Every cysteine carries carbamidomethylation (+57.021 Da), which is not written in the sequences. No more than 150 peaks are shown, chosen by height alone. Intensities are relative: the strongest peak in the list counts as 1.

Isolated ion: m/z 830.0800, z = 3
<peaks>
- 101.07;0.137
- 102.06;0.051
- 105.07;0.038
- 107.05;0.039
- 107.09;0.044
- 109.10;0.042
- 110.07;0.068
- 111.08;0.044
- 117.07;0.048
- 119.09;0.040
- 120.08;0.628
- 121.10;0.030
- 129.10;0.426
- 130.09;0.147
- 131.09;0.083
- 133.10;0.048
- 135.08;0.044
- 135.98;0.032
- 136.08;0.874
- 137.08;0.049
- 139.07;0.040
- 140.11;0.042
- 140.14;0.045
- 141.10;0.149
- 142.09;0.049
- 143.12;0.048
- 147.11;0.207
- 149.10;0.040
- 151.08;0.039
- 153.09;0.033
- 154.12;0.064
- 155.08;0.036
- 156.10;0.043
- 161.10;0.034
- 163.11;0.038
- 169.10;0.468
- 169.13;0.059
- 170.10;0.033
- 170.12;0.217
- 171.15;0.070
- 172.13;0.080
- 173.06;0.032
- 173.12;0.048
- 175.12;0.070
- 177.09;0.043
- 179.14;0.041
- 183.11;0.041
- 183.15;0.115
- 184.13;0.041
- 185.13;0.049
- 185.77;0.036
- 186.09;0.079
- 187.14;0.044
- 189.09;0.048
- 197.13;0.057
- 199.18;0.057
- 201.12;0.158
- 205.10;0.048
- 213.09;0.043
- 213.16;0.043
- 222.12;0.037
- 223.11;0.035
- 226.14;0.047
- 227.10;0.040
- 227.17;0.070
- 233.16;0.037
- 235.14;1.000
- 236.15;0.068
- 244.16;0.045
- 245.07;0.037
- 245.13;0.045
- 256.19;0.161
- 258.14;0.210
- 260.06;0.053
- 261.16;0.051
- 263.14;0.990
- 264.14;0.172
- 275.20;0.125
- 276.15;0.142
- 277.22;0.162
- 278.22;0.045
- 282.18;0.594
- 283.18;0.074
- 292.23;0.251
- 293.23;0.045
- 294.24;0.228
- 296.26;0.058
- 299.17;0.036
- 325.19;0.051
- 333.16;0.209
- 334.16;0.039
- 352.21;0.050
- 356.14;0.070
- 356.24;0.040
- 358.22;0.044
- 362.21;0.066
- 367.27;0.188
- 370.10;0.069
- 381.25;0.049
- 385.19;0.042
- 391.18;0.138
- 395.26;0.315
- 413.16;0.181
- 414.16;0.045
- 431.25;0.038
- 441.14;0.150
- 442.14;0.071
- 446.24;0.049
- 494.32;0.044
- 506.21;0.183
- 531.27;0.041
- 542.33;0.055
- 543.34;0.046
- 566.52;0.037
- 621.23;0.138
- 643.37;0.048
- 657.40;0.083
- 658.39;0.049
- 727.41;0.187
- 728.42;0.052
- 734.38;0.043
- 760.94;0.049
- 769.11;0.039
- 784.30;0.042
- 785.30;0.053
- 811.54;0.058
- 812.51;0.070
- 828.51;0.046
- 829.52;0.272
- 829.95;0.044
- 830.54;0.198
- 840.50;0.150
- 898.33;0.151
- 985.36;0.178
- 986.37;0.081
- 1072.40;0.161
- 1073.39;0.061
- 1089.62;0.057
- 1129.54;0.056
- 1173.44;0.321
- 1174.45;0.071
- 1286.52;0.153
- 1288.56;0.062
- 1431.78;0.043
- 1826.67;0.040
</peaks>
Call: VYVPALIFGQLLTSSNYDDDEK as its M+1 isotope (prob. 85%); or VYVPALIFGQ(+0.98)LLTSSNYDDDEK (prob. 5%)
Modifications: none | Formula: C113H171N25O38 | Calculated mass: 2486.2217 Da | Matched intensity: 59% | Source protein: DNA topoisomerase 2-beta (TOP2B, Q02880) | Position in protein: 156-177
Marked peaks for the leading candidate: 101.07: immonium Q, 102.06: immonium E, 120.08: immonium F, 129.10: y1-H2O, 130.09: y1-NH3, 136.08: immonium Y, 137.08: immonium Y iso1, 141.10: internal-PA-CO, 147.11: y1, 169.10: internal-PA, 169.13: internal-VP-CO, 170.10: internal-PA iso1, 186.09: internal-GQ, 189.09: internal-TS, 197.13: internal-VP, 199.18: internal-LI-CO, 205.10: internal-FG, 227.17: internal-LI, 233.16: internal-IF-CO, 235.14: a2, 236.15: a2 iso1, 245.07: internal-DE, 245.13: b2-H2O, 258.14: y2-H2O, 261.16: internal-IF, 263.14: b2, 264.14: b2 iso1, 276.15: y2, 282.18: internal-PAL, 283.18: internal-PAL iso1, 299.17: internal-GQL, 333.16: internal-FGQ, 334.16: internal-FGQ iso1, 362.21: b3, 381.25: internal-VPAL, 391.18: y3, 395.26: internal-PALI, 446.24: internal-IFGQ, 506.21: y4, 542.33: internal-PALIF, 621.23: y5, 643.37: b6, 784.30: y6, 785.30: y6 iso1, 898.33: y7, 985.36: y8, 986.37: y8 iso1, 1072.40: y9, 1173.44: y10, 1174.45: y10 iso1, 1286.52: y11

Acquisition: Sample organism: Homo sapiens. Sample conditions: material: peripheral blood mononuclear cells; treatment: inflammatory stimulation; extract: nuclear proteins; method: Q Exactive LC-MS/MS. The proteins underwent trypsin digestion. The fragments were produced by HCD.